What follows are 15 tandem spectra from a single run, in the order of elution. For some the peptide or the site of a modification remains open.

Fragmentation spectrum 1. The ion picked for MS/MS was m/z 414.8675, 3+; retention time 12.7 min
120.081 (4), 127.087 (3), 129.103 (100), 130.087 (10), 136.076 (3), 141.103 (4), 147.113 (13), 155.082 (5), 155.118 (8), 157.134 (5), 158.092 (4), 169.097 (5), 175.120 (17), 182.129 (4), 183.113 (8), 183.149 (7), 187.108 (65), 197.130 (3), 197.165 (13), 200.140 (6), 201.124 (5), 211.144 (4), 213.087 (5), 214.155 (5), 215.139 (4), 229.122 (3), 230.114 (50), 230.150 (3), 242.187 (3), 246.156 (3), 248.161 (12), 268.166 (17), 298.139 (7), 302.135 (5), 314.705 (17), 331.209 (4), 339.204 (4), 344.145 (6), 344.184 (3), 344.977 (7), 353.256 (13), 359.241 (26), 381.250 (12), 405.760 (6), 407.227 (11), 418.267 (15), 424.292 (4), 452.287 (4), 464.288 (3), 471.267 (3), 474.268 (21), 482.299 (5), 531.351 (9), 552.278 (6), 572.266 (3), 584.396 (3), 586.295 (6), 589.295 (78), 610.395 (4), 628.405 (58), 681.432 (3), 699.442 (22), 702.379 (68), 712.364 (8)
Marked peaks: none made
Suggested sequence: unassigned

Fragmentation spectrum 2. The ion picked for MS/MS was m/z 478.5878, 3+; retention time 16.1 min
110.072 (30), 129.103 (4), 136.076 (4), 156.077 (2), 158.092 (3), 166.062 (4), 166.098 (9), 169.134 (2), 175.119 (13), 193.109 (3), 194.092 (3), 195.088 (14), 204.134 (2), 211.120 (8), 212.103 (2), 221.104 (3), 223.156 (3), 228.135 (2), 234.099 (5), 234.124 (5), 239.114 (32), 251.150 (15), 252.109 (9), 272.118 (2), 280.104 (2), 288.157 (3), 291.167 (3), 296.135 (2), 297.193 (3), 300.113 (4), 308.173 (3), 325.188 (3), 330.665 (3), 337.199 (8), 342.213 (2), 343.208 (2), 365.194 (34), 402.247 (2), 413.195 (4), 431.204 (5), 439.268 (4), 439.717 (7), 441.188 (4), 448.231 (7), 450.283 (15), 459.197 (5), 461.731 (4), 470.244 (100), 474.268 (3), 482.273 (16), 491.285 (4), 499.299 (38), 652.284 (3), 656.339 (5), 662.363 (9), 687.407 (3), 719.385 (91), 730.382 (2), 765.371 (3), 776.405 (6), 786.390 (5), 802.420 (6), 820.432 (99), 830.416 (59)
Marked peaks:
204.134: y2 +GK
291.167: y3 +S
491.285: y5 +SL
687.407: y7 +PV
252.109: b3 +GGH
365.194: b4 +L
330.665: b7^2 +THG
129.103: y1-H2O
234.099: b3-H2O
448.231: b5-H2O
337.199: a4
110.072: H immonium
Suggested sequence: GGHLTHGSPVSLSGK (moderate, 80%)

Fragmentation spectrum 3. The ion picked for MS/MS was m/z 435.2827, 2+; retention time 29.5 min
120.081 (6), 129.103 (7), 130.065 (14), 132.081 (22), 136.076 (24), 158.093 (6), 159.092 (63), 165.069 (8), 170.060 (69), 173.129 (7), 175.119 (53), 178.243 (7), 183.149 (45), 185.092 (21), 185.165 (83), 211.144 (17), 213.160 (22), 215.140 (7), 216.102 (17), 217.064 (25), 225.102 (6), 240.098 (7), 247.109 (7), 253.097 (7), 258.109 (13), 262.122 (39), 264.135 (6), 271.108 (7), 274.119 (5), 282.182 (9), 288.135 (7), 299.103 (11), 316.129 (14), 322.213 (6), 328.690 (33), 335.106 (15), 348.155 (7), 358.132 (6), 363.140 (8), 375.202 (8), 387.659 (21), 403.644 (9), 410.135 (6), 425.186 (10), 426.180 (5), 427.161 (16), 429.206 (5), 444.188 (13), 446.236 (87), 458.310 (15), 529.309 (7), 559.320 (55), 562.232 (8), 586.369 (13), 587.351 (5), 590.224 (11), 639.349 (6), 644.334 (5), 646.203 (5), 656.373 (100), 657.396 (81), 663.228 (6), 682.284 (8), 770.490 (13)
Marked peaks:
175.119: y1 +R
458.310: y4 +AIV
586.369: y5 +Q
770.490: y7 +LA
213.160: b2 +VL
158.093: y1-NH3
185.165: a2
Suggested sequence: VLAQAIVR (strong, 85%)

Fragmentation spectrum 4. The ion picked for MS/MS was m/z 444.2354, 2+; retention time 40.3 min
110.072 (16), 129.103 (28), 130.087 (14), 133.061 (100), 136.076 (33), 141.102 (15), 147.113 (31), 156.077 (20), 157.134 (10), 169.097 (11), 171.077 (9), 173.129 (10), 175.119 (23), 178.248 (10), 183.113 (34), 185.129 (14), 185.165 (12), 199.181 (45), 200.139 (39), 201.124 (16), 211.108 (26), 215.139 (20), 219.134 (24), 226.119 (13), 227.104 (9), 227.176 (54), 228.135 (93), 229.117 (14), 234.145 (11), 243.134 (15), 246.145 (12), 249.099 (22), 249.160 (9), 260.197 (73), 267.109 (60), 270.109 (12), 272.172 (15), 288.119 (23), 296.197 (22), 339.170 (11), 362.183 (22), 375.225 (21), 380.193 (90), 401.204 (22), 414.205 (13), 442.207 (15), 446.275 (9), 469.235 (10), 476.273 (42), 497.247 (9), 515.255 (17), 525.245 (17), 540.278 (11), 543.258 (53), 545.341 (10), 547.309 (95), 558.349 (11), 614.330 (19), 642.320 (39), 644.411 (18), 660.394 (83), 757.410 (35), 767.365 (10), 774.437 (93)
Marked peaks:
133.061: y1 +N
246.145: y2 +L
267.109: b2 +EH
380.193: b3 +I
543.258: b4 +Y
642.320: b5 +V
228.135: y2-H2O
229.117: y2-NH3
249.099: b2-H2O
362.183: b3-H2O
525.245: b4-H2O
614.330: a5
110.072: H immonium
136.076: Y immonium
Suggested sequence: EHIYVLN (strong, 95%)

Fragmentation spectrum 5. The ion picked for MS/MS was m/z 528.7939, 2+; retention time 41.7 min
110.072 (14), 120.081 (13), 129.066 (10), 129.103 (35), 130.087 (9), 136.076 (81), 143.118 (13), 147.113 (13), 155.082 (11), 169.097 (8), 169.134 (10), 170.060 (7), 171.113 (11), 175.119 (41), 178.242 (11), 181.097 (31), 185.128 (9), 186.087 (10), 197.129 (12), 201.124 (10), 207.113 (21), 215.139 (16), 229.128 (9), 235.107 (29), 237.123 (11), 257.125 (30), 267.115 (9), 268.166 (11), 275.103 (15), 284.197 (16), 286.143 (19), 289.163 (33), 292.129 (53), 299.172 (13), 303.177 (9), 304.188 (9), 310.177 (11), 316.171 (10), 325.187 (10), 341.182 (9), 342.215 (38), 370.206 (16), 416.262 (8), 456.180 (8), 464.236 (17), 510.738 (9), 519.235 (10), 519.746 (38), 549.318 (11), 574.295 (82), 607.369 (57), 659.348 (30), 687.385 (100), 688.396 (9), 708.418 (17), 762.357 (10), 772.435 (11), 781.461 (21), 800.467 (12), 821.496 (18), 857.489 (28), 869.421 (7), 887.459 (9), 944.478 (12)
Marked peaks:
175.119: y1 +R
289.163: y2 +N
574.295: y5 +GIN[Deamidated]
687.385: y6 +I
800.467: y7 +I
857.489: y8 +G
129.066: b2 +AG
257.125: b4 +AG
370.206: b5 +I
229.128: a4
342.215: a5
186.087: int GAG
284.197: int GII
299.172: int GAGI
Suggested sequence: AGAGIIGIN[Deamidated]NR (moderate, 70%) or AGAGIIGINN[Deamidated]R (very weak, 25%)
The site of the modification is ambiguous.

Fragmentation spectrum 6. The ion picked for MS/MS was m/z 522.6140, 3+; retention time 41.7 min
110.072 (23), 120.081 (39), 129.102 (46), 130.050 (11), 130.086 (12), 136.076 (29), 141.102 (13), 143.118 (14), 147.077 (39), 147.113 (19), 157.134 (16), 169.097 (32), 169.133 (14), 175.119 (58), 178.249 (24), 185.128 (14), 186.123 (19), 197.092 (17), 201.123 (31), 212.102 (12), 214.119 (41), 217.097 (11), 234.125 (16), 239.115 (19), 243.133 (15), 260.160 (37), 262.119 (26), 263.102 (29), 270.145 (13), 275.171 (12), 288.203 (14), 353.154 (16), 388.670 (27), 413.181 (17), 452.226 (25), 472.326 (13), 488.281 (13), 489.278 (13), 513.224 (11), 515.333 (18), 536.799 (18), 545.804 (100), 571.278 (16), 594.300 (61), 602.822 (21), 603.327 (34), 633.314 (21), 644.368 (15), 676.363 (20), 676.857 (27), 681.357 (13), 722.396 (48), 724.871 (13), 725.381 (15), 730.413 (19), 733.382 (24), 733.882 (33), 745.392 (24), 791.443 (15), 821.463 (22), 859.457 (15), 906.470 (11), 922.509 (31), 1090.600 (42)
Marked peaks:
175.119: y1 +R
594.300: y5
722.396: y6 +K
821.463: y7 +V
922.509: y8 +T
1090.600: y10 +PA
545.804: y10^2
602.822: y11^2 +N
676.363: y12^2 +F
733.382: y13^2 +N
214.119: b2 +VN
536.799: y10-H2O^2
724.871: y13-NH3^2
197.092: b2-NH3
186.123: a2
270.145: int PAT
120.081: F immonium
603.327: y11^2 M+1
733.882: y13^2 M+1
Suggested sequence: VNFNPATVKGSQFR at M+1 (very strong, 99%)

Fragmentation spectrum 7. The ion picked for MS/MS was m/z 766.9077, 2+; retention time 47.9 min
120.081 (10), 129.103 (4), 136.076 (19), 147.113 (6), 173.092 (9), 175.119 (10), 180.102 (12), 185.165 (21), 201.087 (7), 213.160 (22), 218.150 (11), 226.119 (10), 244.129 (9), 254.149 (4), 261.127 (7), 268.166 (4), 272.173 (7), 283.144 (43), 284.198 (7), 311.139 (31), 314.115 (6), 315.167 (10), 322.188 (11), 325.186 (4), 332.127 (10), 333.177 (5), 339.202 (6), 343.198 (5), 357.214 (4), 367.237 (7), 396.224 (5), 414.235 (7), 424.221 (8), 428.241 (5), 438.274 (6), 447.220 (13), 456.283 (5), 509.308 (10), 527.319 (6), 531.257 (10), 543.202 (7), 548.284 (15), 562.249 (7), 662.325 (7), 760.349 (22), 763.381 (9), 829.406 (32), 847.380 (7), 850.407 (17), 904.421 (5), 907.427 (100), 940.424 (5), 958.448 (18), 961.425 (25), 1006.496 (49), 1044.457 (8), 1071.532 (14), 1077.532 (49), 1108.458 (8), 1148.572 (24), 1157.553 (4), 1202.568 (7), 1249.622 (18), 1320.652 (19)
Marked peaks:
175.119: y1 +R
322.188: y2 +F
548.284: y4 +PE
662.325: y5 +N
763.381: y6 +T
850.407: y7 +S
907.427: y8 +G
1006.496: y9 +V
1077.532: y10 +A
1148.572: y11 +A
1249.622: y12 +T
1320.652: y13 +A
213.160: b2 +VL
284.198: b3 +A
456.283: b5 +TA
527.319: b6 +A
531.257: y4-NH3
367.237: b4-H2O
438.274: b5-H2O
509.308: b6-H2O
185.165: a2
173.092: int AT
226.119: int ATA-H2O
244.129: int ATA
315.167: int ATAA
343.198: int TAAV
357.214: int LATA
120.081: F immonium
Suggested sequence: VLATAAVGSTNPEFR (very strong, 99%)

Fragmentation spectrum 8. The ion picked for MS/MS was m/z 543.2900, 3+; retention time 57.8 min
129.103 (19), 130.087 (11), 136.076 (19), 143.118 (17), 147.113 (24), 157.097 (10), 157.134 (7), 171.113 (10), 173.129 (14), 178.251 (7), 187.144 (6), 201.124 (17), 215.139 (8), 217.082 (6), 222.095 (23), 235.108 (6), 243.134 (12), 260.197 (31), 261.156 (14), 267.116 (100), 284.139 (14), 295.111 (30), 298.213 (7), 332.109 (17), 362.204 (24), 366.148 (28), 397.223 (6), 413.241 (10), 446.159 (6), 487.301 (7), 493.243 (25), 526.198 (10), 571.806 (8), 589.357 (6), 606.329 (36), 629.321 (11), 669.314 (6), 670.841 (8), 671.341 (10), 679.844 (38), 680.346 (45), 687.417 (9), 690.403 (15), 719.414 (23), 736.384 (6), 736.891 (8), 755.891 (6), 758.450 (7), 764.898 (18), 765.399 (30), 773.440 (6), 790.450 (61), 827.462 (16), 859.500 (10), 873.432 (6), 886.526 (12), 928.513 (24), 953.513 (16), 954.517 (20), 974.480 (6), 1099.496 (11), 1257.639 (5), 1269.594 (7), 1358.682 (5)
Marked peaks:
147.113: y1 +K
260.197: y2 +I
589.357: y5 +SLE
690.403: y6 +T
827.462: y7 +H
928.513: y8 +T
571.806: y10^2 +DV
1257.639: y11 +D
629.321: y11^2
1358.682: y12 +T
679.844: y12^2
736.384: y13^2 +I
764.898: y14^2 +G
157.097: b2 +VG
130.087: y1-NH3
670.841: y12-H2O^2
755.891: y14-H2O^2
129.103: a2
332.109: int TDD
671.341: y12-H2O^2 M+1
680.346: y12^2 M+1
736.891: y13^2 M+1
765.399: y14^2 M+1
Suggested sequence: VGITDDVTHTSLEIK (very strong, 99%)

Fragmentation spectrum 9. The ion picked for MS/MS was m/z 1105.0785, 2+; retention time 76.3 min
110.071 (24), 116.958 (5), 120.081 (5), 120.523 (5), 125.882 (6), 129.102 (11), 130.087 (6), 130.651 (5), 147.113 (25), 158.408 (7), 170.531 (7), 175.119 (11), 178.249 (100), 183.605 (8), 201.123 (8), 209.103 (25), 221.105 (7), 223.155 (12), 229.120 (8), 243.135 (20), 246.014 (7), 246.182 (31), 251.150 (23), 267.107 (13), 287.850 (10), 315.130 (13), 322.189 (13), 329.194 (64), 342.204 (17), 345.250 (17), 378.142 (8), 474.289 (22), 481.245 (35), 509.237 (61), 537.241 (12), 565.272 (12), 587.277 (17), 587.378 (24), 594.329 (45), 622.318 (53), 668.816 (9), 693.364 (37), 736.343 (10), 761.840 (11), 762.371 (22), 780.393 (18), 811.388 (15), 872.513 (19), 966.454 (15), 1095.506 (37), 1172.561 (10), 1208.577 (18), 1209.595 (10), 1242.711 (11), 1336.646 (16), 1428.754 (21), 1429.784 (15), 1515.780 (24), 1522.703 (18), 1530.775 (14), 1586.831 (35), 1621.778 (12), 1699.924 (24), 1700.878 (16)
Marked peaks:
147.113: y1 +K
246.182: y2 +V
345.250: y3 +V
474.289: y4 +E
587.378: y5 +I
872.513: y8 +GEV
1242.711: y11 +EIQ
1428.754: y13 +GE
1515.780: y14 +S
1586.831: y15 +A
1699.924: y16 +L
243.135: b2 +LE
509.237: b4 +EH
622.318: b5 +L
693.364: b6 +A
780.393: b7 +S
966.454: b9 +GE
1095.506: b10 +E
1208.577: b11 +I
1336.646: b12 +Q
668.816: b12^2
1522.703: b14 +GE
761.840: b14^2
1621.778: b15 +V
811.388: b15^2
129.102: y1-H2O
130.087: y1-NH3
762.371: b7-H2O
481.245: a4
594.329: a5
201.123: int EV-CO
223.155: int HL-CO
229.120: int EV
251.150: int HL
267.107: int EH
315.130: int QGE
322.189: int HLA
342.204: int EVI
110.071: H immonium
Suggested sequence: LEEHLASGEEIQGEVIEVVK at M+1 (very strong, 99%)

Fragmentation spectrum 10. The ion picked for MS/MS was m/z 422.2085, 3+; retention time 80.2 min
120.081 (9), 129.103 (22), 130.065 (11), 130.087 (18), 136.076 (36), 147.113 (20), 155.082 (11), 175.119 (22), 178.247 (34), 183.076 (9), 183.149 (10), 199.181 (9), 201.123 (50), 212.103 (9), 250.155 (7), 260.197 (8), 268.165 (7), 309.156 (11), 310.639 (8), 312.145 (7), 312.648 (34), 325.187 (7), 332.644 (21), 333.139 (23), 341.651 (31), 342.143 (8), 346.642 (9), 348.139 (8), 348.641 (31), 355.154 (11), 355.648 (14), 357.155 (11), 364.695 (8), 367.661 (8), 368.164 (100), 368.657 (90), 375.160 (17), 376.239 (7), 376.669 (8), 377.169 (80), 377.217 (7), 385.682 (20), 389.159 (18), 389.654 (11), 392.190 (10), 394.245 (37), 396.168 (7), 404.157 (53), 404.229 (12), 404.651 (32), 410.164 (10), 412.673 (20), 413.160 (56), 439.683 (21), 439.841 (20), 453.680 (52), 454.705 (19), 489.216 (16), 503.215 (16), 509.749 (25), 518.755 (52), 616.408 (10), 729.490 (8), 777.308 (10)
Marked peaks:
147.113: y1 +K
260.197: y2 +L
518.755: y9^2
777.308: b7
129.103: y1-H2O
130.087: y1-NH3
509.749: y9-H2O^2
201.123: a2
Suggested sequence: DLPGQVEEVLK plus a calcium ion in place of two protons (+37.947 Da), site not determined (weak, 40%)

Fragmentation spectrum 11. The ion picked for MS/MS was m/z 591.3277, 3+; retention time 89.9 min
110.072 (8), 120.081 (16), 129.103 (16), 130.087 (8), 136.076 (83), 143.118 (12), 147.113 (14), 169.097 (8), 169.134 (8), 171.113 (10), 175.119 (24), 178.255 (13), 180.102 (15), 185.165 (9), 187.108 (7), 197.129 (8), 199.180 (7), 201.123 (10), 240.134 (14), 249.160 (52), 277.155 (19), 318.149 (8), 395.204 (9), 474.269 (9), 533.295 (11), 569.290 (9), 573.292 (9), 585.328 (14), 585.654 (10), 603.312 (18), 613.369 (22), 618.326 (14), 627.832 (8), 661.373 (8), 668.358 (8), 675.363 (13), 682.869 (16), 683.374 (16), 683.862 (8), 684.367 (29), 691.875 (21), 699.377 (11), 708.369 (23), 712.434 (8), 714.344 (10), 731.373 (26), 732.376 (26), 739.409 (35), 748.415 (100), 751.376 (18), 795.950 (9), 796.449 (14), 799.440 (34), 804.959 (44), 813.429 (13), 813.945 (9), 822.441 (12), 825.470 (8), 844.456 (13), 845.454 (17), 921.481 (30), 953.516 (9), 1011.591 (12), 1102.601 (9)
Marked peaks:
147.113: y1 +K
627.832: y11^2
691.875: y12^2 +Q
748.415: y13^2 +L
804.959: y14^2 +L
277.155: b2 +YL
708.369: b12^2
813.429: b14^2 +PL
129.103: y1-H2O
130.087: y1-NH3
682.869: y12-H2O^2
739.409: y13-H2O^2
795.950: y14-H2O^2
796.449: y14-NH3^2
249.160: a2
585.328: precursor-H2O^3
585.654: precursor-NH3^3
143.118: int IG-CO
171.113: int IG
136.076: Y immonium
683.374: y12-H2O^2 M+1
Suggested sequence: YLLQEIGGVIYKPLK, carrying a calcium ion in place of two protons (+37.947 Da) at an undetermined site (very weak, 35%)

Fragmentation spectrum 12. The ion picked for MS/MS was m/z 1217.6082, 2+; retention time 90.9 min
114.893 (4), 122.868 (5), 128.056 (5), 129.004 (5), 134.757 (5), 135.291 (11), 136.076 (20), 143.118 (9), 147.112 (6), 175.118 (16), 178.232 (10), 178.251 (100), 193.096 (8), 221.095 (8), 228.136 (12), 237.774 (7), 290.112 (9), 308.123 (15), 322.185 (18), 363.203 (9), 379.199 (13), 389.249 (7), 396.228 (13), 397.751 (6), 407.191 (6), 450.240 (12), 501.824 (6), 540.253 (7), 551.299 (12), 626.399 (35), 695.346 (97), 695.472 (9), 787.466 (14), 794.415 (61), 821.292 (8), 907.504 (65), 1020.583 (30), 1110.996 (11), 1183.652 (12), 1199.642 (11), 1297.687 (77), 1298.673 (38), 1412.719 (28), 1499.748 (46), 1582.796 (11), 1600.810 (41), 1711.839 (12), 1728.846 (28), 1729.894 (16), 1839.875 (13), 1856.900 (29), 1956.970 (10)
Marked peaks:
175.118: y1 +R
322.185: y2 +F
450.240: y3 +Q
551.299: y4 +T
695.346: y6 +GS
794.415: y7 +V
907.504: y8 +I
1020.583: y9 +I
1183.652: y10 +Y
1297.687: y12 +GG
1412.719: y13 +D
1499.748: y14 +S
1600.810: y15 +T
1728.846: y16 +Q
1856.900: y17 +Q
228.136: b3 +GIG
1582.796: y15-H2O
1711.839: y16-NH3
1839.875: y17-NH3
143.118: a2
290.112: int GYS-H2O
308.123: int GYS
407.191: int GYSV
136.076: Y immonium
Suggested sequence: GIGYSVQQTSDGGYIIVGSTQFR at M+1 (very strong, 99%)

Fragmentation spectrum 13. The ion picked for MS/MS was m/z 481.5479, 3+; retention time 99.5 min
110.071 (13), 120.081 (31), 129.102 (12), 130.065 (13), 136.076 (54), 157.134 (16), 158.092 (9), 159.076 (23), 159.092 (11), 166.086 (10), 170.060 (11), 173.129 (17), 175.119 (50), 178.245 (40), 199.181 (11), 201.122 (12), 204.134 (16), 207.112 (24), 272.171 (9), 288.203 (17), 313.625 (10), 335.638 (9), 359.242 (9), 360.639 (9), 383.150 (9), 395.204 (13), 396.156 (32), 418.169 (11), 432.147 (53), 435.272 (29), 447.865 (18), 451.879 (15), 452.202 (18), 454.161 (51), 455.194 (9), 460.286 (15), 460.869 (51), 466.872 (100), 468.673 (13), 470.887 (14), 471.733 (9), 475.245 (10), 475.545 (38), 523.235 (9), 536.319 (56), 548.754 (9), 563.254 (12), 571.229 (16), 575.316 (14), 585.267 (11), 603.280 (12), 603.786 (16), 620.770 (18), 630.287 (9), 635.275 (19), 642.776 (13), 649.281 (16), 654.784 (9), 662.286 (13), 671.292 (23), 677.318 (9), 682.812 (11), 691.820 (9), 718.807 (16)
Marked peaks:
175.119: y1 +R
288.203: y2 +L
435.272: y3 +F
536.319: y4 +T
455.194: y7^2 +GYD[Cation:Ca]
585.267: y9^2 +IF
642.776: y10^2 +D
671.292: y11^2 +G
447.865: y11^3
159.076: b2 +TG
158.092: y1-NH3
418.169: y6-NH3^2
662.286: y11-H2O^2
475.545: precursor-H2O^3
120.081: F immonium
136.076: Y immonium
Suggested sequence: TGDIFGYDTFLR and a calcium ion in place of two protons (+37.947 Da), position not fixed by the fragments (strong, 90%)

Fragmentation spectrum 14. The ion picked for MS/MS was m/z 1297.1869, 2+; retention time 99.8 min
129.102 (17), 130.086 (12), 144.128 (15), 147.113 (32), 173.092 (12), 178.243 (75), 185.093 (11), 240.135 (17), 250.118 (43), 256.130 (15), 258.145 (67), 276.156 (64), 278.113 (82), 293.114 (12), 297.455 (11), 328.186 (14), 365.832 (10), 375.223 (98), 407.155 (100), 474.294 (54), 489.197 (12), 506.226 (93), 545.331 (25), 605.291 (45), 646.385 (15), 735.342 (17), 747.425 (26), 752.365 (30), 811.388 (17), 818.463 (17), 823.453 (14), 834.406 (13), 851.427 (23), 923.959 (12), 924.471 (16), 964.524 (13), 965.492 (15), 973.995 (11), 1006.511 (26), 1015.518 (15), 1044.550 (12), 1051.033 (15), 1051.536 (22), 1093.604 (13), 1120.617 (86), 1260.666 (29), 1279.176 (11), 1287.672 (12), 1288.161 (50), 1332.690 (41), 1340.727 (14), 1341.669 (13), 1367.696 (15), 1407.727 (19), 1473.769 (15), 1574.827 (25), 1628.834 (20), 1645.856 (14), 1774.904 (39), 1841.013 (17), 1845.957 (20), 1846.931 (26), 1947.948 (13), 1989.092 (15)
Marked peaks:
147.113: y1 +K
276.156: y2 +E
375.223: y3 +V
474.294: y4 +V
545.331: y5 +A
646.385: y6 +T
747.425: y7 +T
818.463: y8 +A
1260.666: y12
1628.834: y15 +RPD
1841.013: y17 +VI
1093.604: y20^2 +VVF
278.113: b2 +NY
407.155: b3 +E
506.226: b4 +V
605.291: b5 +V
752.365: b6 +F
851.427: b7 +V
964.524: b8 +I
1120.617: b9 +R
1332.690: b11 +PD
1574.827: b13 +LE
1645.856: b14 +A
1774.904: b15 +E
1845.957: b16 +A
973.995: b17^2 +T
129.102: y1-H2O
130.086: y1-NH3
258.145: y2-H2O
489.197: b4-NH3
735.342: b6-NH3
834.406: b7-NH3
965.492: b17-NH3^2
1015.518: b18-H2O^2
1051.033: b19-H2O^2
1051.536: b19-NH3^2
250.118: a2
1287.672: precursor-H2O^2
1288.161: precursor-NH3^2
173.092: int AT
293.114: int YE
328.186: int EVV
Suggested sequence: NYEVVFVIRPDLEAEATTAVVEK at M+1 (very strong, 99%)

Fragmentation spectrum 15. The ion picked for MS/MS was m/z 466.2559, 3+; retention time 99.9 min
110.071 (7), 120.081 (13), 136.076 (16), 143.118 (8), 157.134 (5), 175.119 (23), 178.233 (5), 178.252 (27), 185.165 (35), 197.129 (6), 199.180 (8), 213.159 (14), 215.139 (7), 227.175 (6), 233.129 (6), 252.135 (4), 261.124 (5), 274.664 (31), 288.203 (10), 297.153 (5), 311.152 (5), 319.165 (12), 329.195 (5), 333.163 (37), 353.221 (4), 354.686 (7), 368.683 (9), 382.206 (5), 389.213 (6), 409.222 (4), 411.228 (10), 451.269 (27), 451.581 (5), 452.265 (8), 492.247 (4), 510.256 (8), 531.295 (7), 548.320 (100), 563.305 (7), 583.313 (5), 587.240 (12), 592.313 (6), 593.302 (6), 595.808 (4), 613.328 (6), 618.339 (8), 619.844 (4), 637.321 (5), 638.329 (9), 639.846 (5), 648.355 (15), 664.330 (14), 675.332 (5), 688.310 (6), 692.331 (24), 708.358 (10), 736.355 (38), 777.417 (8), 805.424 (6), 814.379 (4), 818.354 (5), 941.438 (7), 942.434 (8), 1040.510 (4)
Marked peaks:
175.119: y1 +R
288.203: y2 +I
451.269: y3 +Y
548.320: y4 +P
274.664: y4^2
563.305: y9^2
619.844: y10^2 +I
648.355: y11^2 +G
736.355: b7
531.295: y4-NH3
639.846: y11-NH3^2
708.358: a7
136.076: Y immonium
Suggested sequence: TGILIEALPYIR and a calcium ion in place of two protons (+37.947 Da), position not fixed by the fragments (strong, 90%)

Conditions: The sample was sourced from Moorella thermoacetica ATCC 39073. Experimental condition: strain: ATCC 39073. The protease here was trypsin. Mass spectrometer Orbitrap Fusion Lumos, fragmentation HCD.